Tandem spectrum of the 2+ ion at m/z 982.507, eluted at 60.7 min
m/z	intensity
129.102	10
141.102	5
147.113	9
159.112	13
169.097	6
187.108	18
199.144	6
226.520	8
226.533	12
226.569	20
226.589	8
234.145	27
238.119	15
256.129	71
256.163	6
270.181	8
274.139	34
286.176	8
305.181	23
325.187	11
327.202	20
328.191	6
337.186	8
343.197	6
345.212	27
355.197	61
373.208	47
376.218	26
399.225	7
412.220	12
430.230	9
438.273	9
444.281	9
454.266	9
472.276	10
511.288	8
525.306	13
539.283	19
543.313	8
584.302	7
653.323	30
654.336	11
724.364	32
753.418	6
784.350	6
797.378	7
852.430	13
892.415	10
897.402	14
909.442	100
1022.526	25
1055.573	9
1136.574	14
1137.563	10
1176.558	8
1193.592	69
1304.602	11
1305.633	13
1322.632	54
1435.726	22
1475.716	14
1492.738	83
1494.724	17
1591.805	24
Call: VSSVVGLEGNIGQANYAASK, 99%
Mods: none; Elemental formula: C84H138N24O30; Explained intensity: 78%; Organism: Fervidobacterium pennivorans; Neutral mass: 1962.999 Da; Peptide ends: one end was not made by the enzyme; Stretches of unproven order: V1-S2, G12-Q13
Fragment assignments: y1-H2O 129.10, y1 147.11, a2 159.11, b2-H2O 169.10, b2 187.11, internal VV 199.14, y2 234.15, b3-H2O 256.13, internal VVG 256.16, internal VGL 270.18, b3 274.14, internal SVV 286.18, y3 305.18, internal SVVG 343.20, a4 345.21, b4-H2O 355.20, b4 373.21, y4 376.22, internal VGLE 399.23, a5 444.28, b5-H2O 454.27, b5 472.28, b6-H2O 511.29, y5 539.28, y6 653.32, y7 724.36, b8-H2O 753.42, y9-NH3 892.42, y9 909.44, y10 1022.53, b11 1055.57, y11 1136.57, y12-NH3 1176.56, y12 1193.59, y13 1322.63, y14 1435.73, y15-NH3 1475.72, y15 1492.74, y16 1591.81

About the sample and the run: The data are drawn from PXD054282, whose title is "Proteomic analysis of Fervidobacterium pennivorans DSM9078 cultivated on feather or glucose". Taxon: Fervidobacterium pennivorans DSM 9078. Sample details: strain: DSM 9078; genome: CP003260. The proteins were cleaved with trypsin. The data come from Orbitrap Exploris 480.